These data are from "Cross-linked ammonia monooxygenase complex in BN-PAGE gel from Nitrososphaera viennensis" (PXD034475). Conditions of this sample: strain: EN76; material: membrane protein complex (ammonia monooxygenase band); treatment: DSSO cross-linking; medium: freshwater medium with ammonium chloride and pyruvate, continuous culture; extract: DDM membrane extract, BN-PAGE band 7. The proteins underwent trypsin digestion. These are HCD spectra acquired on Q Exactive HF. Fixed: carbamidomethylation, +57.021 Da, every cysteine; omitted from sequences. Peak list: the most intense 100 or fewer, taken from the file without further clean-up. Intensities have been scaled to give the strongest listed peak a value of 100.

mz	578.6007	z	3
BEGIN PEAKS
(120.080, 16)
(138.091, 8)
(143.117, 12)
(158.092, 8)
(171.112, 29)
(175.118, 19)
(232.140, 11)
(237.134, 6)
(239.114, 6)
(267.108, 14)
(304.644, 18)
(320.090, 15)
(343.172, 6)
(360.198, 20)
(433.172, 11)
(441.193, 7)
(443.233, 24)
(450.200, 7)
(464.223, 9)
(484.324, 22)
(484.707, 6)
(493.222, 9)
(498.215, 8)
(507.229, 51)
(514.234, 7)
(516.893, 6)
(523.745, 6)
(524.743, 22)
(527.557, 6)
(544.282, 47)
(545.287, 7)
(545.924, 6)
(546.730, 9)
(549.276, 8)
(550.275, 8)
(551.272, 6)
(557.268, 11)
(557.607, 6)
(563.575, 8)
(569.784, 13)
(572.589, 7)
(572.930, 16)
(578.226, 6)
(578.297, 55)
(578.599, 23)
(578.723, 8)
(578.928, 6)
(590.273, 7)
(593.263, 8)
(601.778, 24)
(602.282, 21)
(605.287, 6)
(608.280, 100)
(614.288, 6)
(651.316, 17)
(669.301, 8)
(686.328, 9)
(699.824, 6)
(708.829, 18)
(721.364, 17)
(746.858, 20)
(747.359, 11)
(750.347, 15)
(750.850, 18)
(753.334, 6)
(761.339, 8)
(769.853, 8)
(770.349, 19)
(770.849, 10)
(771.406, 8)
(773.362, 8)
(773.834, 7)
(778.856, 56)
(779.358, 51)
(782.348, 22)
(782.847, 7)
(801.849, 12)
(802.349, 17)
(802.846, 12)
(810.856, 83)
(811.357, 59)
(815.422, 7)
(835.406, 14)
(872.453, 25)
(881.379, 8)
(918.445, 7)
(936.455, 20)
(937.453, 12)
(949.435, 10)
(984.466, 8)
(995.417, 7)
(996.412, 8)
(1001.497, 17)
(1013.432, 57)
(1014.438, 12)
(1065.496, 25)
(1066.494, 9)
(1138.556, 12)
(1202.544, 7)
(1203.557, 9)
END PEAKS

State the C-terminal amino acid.
Arginine, written R.

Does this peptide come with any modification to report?
Yes, oxidation on M3 and oxidation on M12.

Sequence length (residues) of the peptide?
It contains 15 residues.

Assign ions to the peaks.
y1 (175.12) | y2 (232.14) | y3 (360.20) | y4 (507.23) | y5 (608.28) | y5(2+) (304.64) | y6 (721.36) | y7 (835.41) | y8 (936.46) | y9 (1065.50) | y10 (1202.54) | y10(2+) (601.78) | y11(2+) (651.32) | y12(2+) (708.83) | y13(2+) (782.35) | y14(2+) (810.86) | b2 (171.11) | b4 (433.17) | b6 (669.30) | b8(2+) (450.20) | b9 (1013.43) | b11(2+) (614.29) | y1-NH3 (158.09) | y3-NH3 (343.17) | y4-CH4SO (443.23) | y5-CH4SO (544.28) | y5-H2O (590.27) | y7-CH4SO (771.41) | y8-CH4SO (872.45) | y8-H2O (918.45) | y9-CH4SO (1001.50) | y9-NH3(2+) (524.74) | y10-CH4SO (1138.56) | y10-CH4SO(2+) (569.78) | y10-NH3(2+) (593.26) | y12-H2O(2+) (699.82) | y13-CH4SO(2+) (750.35) | y13-NH3(2+) (773.83) | y14-CH4SO(2+) (778.86) | y14-H2O(2+) (801.85) | y14-NH3(2+) (802.35) | b5-H2O (514.23) | b8-H2O (881.38) | b8-H2O(2+) (441.19) | b9-CH4SO (949.44) | b9-H2O (995.42) | b9-NH3 (996.41) | b9-H2O(2+) (498.22) | a2 (143.12) | parent-CH4SO(3+) (557.27) | parent-NH3(3+) (572.93) | parent(3+) (578.60) | internal VH (237.13) | internal HE-CO (239.11) | internal HE (267.11) | internal GM(+15.99)D (320.09) | y5-CH4SO+i (545.29) | parent-CH4SO(3+)+i (557.61) | y10(2+)+i (602.28) | y13-CH4SO(2+)+i (750.85) | y14-CH4SO(2+)+i (779.36) | y13(2+)+i (782.85) | y14-NH3(2+)+i (802.85) | y14(2+)+i (811.36) | y8+i (937.45) | b9+i (1014.44) | y9+i (1066.49) | y10+i (1203.56)

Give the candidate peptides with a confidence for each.
LGM(+15.99)DVHETNITM(+15.99)QGR (99%)

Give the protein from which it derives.
LPPG:FO 2-phospho-L-lactate transferase (cofD, A0A060HC34), residues 334 to 348.

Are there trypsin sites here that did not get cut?
None present.

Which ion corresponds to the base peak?
You are looking at y5 at m/z 608.280, which corresponds to the last 5 residues (TMQGR), charge 1+.